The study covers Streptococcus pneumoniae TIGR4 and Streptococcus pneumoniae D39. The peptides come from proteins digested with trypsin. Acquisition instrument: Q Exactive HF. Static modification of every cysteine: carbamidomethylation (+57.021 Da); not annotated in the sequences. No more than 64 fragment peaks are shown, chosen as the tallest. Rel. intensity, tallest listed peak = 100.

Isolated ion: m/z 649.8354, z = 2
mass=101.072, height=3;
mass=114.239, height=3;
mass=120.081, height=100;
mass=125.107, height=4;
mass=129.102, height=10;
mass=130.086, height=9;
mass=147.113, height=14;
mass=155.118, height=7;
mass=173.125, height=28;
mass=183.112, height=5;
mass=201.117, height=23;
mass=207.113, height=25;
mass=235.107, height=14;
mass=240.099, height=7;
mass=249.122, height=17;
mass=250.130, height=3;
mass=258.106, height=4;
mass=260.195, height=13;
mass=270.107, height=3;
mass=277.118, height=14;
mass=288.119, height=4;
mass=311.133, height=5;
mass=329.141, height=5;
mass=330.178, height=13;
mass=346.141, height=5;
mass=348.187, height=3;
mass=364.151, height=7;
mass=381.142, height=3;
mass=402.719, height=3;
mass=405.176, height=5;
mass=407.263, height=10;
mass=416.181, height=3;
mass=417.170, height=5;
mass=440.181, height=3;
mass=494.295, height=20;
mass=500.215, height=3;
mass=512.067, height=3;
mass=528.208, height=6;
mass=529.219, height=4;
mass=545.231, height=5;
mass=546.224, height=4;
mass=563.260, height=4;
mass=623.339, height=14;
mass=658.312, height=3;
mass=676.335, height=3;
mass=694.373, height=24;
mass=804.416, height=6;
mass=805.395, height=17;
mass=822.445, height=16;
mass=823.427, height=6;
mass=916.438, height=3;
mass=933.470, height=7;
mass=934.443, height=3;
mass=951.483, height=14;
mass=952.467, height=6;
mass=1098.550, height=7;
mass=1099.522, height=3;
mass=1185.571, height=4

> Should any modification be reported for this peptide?
No modification to report.

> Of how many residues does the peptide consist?
11 residues long.

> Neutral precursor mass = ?
The expression (m/z − 1.00728) × 2 evaluates to 1297.656 Da.

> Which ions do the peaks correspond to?
147.11,y1
260.20,y2
407.26,y3
494.30,y4
623.34,y5
694.37,y6
822.45,y7
951.48,y8
1098.55,y9
1185.57,y10
348.19,b3
676.34,b6
129.10,y1-18
130.09,y1-17
804.42,y7-18
805.40,y7-17
402.72,y7-18^2
933.47,y8-18
934.44,y8-17
183.11,b2-18
330.18,b3-18
658.31,b6-18
207.11,SF-28 internal
235.11,SF internal
240.10,EQ-18 internal
249.12,FE-28 internal
258.11,EQ internal
270.11,AES-18 internal
277.12,FE internal
288.12,AES internal
346.14,SFE-18 internal
364.15,SFE internal
405.18,FEQ internal
101.07,imm Q
120.08,imm F

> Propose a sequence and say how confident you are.
LSFEQAESFLK (prob. 0.99)

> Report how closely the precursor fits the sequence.
+0.6 ppm, based on a calculated m/z of 649.8350.